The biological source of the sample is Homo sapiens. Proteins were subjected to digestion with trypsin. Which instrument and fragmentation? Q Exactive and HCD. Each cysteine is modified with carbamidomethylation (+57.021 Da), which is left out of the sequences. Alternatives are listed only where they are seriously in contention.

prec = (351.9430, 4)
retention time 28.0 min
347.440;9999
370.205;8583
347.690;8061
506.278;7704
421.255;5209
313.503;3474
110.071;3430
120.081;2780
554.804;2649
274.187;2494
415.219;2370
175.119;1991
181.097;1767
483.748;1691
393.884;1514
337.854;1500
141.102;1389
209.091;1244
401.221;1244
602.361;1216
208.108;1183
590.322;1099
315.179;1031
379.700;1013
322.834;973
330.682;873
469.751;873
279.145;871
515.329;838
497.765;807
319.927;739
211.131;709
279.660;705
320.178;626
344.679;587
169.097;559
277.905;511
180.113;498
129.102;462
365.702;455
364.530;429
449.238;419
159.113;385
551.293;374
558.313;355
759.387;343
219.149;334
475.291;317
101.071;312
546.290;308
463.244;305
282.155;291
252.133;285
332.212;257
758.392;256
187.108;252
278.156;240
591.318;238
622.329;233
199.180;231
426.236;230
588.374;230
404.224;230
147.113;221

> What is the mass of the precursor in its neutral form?
First m/z − 1.00728, then × 4: 1403.743 Da.

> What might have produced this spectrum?
QPAPPREAHFVR (confidence 99%)

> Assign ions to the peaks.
{"y1": 175.119, "y2": 274.187, "y3": 421.255, "y3^2": 211.131, "y4": 558.313, "y4^2": 279.660, "y5^2": 315.179, "y6": 758.392, "y6^2": 379.700, "y8^2": 506.278, "y8^3": 337.854, "y9^2": 554.804, "y9^3": 370.205, "y9^4": 277.905, "y10^2": 590.322, "y10^3": 393.884, "y11^3": 426.236, "y11^4": 319.927, "y3-NH3": 404.224, "y7-NH3^2": 449.238, "y8-NH3^2": 497.765, "y9-NH3^2": 546.290, "b2-H2O": 208.108, "b2-NH3": 209.091, "b3-H2O": 279.145, "b8-H2O^2": 415.219, "b9-H2O^2": 483.748, "a1": 101.071, "precursor-H2O^4": 347.440, "internal PA-CO": 141.102, "internal PA": 169.097, "internal PPREA": 551.293, "imm(H)": 110.071, "imm(F)": 120.081, "y9^4 M+1": 278.156, "y11^4 M+1": 320.178, "precursor-H2O^4 M+1": 347.690}